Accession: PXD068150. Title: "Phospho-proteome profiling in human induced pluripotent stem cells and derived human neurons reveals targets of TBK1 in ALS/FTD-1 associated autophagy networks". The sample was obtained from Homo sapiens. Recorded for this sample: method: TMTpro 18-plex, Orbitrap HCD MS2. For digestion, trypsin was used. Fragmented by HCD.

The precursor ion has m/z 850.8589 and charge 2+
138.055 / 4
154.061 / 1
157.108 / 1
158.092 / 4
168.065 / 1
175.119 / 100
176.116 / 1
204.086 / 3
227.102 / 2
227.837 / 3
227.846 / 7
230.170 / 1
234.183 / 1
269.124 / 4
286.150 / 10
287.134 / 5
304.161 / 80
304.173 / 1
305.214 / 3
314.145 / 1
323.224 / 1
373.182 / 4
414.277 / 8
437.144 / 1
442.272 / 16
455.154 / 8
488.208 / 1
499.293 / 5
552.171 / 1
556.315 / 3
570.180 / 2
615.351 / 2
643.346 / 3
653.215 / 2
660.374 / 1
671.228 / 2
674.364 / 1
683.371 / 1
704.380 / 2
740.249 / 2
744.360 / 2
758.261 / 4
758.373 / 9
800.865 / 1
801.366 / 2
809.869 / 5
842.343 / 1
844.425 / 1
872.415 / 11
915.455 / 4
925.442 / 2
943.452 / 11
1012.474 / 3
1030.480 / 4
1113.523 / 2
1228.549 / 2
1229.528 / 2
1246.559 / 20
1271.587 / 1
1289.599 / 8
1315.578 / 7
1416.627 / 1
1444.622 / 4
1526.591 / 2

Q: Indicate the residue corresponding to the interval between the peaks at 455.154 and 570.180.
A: The gap amounts to 115.026; the matching residue is aspartate (D) at residue mass 115.027.

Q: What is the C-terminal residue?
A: R (arginine).

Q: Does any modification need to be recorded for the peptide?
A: Yes, report a TMTpro tag on the N-terminus and trioxidation on C11.

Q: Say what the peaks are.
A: y1-H2O = 157.108; y1-NH3 = 158.092; y1 = 175.119; y2-H2O = 286.150; y2-NH3 = 287.134; y2 = 304.161; cleaved tag = 305.214; a1 = 414.277; y3-H2O = 437.144; b1 = 442.272; y3 = 455.154; b2 = 499.293; y4-H2O = 552.171; b3 = 556.315; y4 = 570.180; a4 = 615.351; b4 = 643.346; y5-H2O = 653.215; y5 = 671.228; y6-H2O = 740.249; y6 = 758.261; b5 = 758.373; prec-NH3²⁺ = 842.343; a6 = 844.425; b6 = 872.415; a7 = 915.455; b7-H2O = 925.442; b7 = 943.452; b8-H2O = 1012.474; b8 = 1030.480; b9-H2O = 1113.523; b10-H2O = 1228.549; b10-NH3 = 1229.528; b10 = 1246.559; b12 = 1526.591

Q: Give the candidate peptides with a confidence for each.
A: (tmtpro)-HGGSDNASTDC(triox)ER
Probability correct: 90%

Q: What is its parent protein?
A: Nardilysin (NRDC, O43847), residues 259 to 271.